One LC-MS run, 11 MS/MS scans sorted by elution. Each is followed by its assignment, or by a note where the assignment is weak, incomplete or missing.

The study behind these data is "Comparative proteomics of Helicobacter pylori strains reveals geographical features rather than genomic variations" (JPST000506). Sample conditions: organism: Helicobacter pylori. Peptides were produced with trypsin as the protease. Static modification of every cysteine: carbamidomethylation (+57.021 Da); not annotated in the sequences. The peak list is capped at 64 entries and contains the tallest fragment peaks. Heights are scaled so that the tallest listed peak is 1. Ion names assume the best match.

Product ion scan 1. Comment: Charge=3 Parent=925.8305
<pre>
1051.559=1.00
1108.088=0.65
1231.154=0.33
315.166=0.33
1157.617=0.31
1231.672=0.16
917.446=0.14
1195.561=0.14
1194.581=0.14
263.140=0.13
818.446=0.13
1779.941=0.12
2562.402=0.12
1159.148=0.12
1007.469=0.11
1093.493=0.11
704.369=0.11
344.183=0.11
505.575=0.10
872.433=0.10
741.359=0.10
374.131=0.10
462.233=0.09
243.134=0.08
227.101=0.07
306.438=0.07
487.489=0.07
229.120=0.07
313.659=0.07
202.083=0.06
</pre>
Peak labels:
y7+: 704.369
y19++: 1051.559
y20++ +L: 1108.088
y21++ +V: 1157.617
y22++ +F: 1231.154
b2+ +NS: 202.083
b3+ +L: 315.166
b4+ +F: 462.233
Putative IDs:
1. NSLFVLPYEQREALNALISGISNAR [strong]

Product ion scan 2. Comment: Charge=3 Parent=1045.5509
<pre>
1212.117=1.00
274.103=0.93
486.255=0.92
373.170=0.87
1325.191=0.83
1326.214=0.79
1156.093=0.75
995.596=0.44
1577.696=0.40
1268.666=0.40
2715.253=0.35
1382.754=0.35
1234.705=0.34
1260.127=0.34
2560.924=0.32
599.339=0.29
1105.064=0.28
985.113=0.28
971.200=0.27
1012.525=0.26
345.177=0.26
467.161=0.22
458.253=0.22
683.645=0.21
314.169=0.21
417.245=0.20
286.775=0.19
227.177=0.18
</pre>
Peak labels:
y22++: 1212.117
y23++ +I: 1268.666
y24++ +L: 1325.191
b3+ +SAD: 274.103
b4+ +V: 373.170
b5+ +I: 486.255
b6+ +L: 599.339
y23-NH3++: 1260.127
a4+: 345.177
IL internal: 227.177
Putative IDs:
1. SADVILINTCGFIESAKQESIQTILNAAK [weak]

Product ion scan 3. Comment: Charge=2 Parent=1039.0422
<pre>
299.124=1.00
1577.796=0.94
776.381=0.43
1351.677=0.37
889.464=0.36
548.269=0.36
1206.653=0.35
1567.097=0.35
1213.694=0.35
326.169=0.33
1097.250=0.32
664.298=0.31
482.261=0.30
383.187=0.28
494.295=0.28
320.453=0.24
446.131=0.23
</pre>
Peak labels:
y5+: 548.269
y7+ +LD: 776.381
y8+ +L: 889.464
y14+: 1577.796
b3-H2O+: 326.169
b5-H2O+: 482.261
Putative IDs:
1. ETLGVIEEGLFLLDSDAQK [strong]

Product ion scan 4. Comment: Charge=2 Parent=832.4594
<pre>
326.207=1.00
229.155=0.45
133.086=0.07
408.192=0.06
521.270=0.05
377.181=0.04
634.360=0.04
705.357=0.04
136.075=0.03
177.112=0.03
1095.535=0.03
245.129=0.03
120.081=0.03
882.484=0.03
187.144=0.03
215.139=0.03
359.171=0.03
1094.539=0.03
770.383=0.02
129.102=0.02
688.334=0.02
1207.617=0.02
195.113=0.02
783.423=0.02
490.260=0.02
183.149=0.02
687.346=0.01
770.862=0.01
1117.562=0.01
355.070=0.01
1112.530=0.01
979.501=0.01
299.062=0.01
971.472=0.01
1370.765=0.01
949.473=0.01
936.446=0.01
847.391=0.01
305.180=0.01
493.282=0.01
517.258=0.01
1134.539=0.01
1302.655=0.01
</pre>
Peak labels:
y2+ +PI: 229.155
y3+ +P: 326.207
b3+ +FTQ: 377.181
b4+ +L: 490.260
b6+ +NT: 705.357
b8+ +PF: 949.473
b9+ +Y: 1112.530
b3-H2O+: 359.171
b6-H2O+: 687.346
b6-NH3+: 688.334
b9-H2O+: 1094.539
b10-H2O+: 1207.617
PP internal: 195.113
PF internal: 245.129
PFY internal: 408.192
PFYIL internal: 634.360
F immonium: 120.081
Y immonium: 136.075
b9-H2O+ isotope: 1095.535
Putative IDs:
1. FTQLNTPFYILPPI [very strong]

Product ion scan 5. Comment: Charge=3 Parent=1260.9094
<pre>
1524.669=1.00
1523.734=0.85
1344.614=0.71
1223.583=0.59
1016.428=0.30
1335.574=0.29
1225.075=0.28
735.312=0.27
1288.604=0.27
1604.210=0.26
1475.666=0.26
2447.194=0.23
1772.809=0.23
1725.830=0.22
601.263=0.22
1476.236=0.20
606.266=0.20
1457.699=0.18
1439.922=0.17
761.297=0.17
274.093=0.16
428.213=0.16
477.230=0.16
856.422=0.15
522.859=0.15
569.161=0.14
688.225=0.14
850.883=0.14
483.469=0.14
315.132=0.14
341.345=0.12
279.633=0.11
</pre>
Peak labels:
y4+: 477.230
y5+ +E: 606.266
y7+ +HL: 856.422
y8+ +C: 1016.428
y11+ +SQI: 1344.614
y12+ +I: 1457.699
y22++: 1223.583
y27++: 1523.734
b4+: 428.213
b6+ +FC: 735.312
b11+: 1335.574
GEQ internal: 315.132
PTCLE internal: 601.263
Putative IDs:
1. IGEQFCPTCLEPISSMSASDIISQICHLEENSK [strong]

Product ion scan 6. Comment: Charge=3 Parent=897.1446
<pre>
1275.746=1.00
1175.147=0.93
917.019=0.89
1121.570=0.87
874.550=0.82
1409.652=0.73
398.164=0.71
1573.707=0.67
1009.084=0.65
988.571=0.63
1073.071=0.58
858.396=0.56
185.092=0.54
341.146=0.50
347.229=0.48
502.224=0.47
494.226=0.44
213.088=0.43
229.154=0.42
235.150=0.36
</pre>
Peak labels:
y3+ +SLK: 347.229
y8+: 874.550
y9+ +N: 988.571
y22++: 1175.147
b2+ +DP: 213.088
b3+ +Q: 341.146
b4+ +G: 398.164
b8+: 858.396
b15+: 1573.707
a2+: 185.092
Putative IDs:
1. DPQGFEALIDSEIGTKNPLGFISLK [strong]

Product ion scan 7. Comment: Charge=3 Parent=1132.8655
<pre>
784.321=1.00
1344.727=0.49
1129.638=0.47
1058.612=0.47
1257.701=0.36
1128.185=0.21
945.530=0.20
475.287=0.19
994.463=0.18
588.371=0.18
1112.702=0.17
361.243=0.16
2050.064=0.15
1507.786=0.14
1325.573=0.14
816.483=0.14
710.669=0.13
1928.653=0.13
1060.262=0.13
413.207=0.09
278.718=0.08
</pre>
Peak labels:
y3+ +TLK: 361.243
y4+ +N: 475.287
y5+ +L: 588.371
y7+ +EV: 816.483
y8+ +E: 945.530
y9+ +L: 1058.612
y10+ +A: 1129.638
y11+ +Q: 1257.701
y12+ +S: 1344.727
y13+ +Y: 1507.786
b6+: 784.321
b8+ +PL: 994.463
b11+ +SDE: 1325.573
Putative IDs:
1. DYDRYAPLSDENTTM(+15.99)TYSQALEEVLNTLK [strong]

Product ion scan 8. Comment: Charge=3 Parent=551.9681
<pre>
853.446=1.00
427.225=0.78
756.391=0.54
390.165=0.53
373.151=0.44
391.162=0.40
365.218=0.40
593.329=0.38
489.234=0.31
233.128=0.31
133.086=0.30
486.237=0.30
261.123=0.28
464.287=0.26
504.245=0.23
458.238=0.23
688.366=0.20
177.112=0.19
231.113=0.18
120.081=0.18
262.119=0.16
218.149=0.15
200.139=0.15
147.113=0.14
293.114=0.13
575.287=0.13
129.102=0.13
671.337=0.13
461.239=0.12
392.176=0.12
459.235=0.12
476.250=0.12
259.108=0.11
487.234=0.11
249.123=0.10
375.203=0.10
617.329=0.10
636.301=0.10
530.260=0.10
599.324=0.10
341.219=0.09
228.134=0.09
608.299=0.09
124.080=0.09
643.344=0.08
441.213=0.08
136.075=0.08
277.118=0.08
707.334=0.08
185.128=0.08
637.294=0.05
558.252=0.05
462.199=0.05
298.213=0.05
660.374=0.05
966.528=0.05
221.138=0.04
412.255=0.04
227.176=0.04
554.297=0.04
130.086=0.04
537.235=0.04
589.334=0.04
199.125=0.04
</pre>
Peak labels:
y1+ +K: 147.113
y2+ +A: 218.149
y3+ +F: 365.218
y4+ +V: 464.287
y5+ +E: 593.329
y6+ +Y: 756.391
y7+ +P: 853.446
y7++: 427.225
y8+ +L: 966.528
b2+ +EF: 277.118
b3+ +N: 391.162
b4+ +I: 504.245
b5+ +L: 617.329
b6+ +A: 688.366
y1-H2O+: 129.102
y1-NH3+: 130.086
y2-H2O+: 200.139
b2-H2O+: 259.108
b3-H2O+: 373.151
b4-H2O+: 486.237
b5-H2O+: 599.324
b6-NH3+: 671.337
a2+: 249.123
a4+: 476.250
a5+: 589.334
a6+: 660.374
LA internal: 185.128
IL internal: 227.176
NI internal: 228.134
PY-CO internal: 233.128
PY internal: 261.123
FN internal: 262.119
YE internal: 293.114
ILA internal: 298.213
NIL internal: 341.219
FNI internal: 375.203
PYE internal: 390.165
NILA internal: 412.255
PYEV internal: 489.234
PYEVF internal: 636.301
F immonium: 120.081
Y immonium: 136.075
Putative IDs:
1. EFNILALPYEVFAK [very strong]

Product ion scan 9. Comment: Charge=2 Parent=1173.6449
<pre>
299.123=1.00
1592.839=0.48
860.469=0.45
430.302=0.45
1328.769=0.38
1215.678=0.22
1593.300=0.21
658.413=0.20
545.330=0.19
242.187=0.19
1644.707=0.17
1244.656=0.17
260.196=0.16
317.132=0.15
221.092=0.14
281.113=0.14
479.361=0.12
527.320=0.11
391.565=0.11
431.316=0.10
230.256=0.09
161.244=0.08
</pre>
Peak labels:
y2+ +LK: 260.196
y4+ +GI: 430.302
y8+: 860.469
y11+ +ELI: 1215.678
y12+ +L: 1328.769
b2+ +IK: 242.187
Putative IDs:
1. IKEEYQNLLELIDDLSGILK [strong]

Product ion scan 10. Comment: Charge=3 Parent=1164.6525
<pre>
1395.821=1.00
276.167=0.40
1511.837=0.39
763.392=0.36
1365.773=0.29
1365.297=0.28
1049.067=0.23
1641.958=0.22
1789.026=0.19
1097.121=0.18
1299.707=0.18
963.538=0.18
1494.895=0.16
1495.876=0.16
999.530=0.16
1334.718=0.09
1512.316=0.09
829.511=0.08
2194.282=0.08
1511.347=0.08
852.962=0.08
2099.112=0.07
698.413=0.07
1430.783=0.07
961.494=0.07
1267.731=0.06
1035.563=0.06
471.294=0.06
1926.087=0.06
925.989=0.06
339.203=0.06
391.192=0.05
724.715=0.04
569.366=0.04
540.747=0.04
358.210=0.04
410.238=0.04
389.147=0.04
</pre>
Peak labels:
y2+ +TR: 276.167
y3+ +D: 391.192
y7+: 829.511
y12+: 1395.821
y12++: 698.413
y13+ +V: 1494.895
y14+ +F: 1641.958
y15+ +F: 1789.026
y16+ +H: 1926.087
y16++: 963.538
y19++ +PGI: 1097.121
y24++: 1365.297
y26++ +YE: 1511.347
b5+: 471.294
b7+ +YE: 763.392
b9+ +PT: 961.494
b12+ +PLQ: 1299.707
b17++: 925.989
b18++ +F: 999.530
b19++ +V: 1049.067
PLQ internal: 339.203
TAGK internal: 358.210
Putative IDs:
1. ITAGKYEPTPLQPGIHFFVPIIQDILIVDTR [strong]

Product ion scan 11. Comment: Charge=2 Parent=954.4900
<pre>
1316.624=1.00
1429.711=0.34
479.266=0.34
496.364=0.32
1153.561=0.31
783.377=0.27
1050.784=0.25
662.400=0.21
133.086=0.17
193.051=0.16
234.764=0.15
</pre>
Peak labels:
y6+: 783.377
y9+ +LQE: 1153.561
y10+ +Y: 1316.624
y11+ +L: 1429.711
b4+: 479.266
Putative IDs:
1. DLLHLYLQEFEANFR [strong]